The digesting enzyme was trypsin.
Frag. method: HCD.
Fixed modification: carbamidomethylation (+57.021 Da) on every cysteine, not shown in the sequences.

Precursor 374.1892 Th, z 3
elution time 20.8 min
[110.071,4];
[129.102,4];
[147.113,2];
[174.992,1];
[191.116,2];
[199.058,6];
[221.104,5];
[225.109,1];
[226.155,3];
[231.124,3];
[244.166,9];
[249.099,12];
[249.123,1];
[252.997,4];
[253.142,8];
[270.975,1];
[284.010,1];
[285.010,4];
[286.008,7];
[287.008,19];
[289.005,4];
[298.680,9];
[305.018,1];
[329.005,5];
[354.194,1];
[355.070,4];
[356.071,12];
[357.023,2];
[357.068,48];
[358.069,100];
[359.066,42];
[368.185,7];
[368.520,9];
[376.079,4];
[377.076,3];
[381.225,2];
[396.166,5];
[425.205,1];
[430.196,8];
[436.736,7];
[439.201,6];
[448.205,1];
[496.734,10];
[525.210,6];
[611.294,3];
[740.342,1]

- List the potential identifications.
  {"(-17.03)-QHFESKHPK": "99%"}

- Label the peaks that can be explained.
  147.113 y1; 244.166 y2; 381.225 y3; 191.116 y3++; 298.680 y5++; 436.736 y7++; 249.099 b2; 396.166 b3; 525.210 b4; 740.342 b6; 439.201 b7++; 129.102 y1-H2O; 226.155 y2-H2O; 354.194 y6-H2O++; 430.196 b7-H2O++; 221.104 a2; 368.185 p-H2O+++; 110.071 imm(H); 368.520 p-H2O+++ M+1

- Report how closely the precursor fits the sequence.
  Calculated m/z: 374.1893; error: -0.3 ppm.

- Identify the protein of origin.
  Zinc finger protein 706 (ZNF706, Q9Y5V0), residues 56 to 64.

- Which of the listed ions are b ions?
  b2, b3, b4, b6 and b7.

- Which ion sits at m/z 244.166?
  m/z 244.166: y2, the last 2 residues (PK), charge 1+.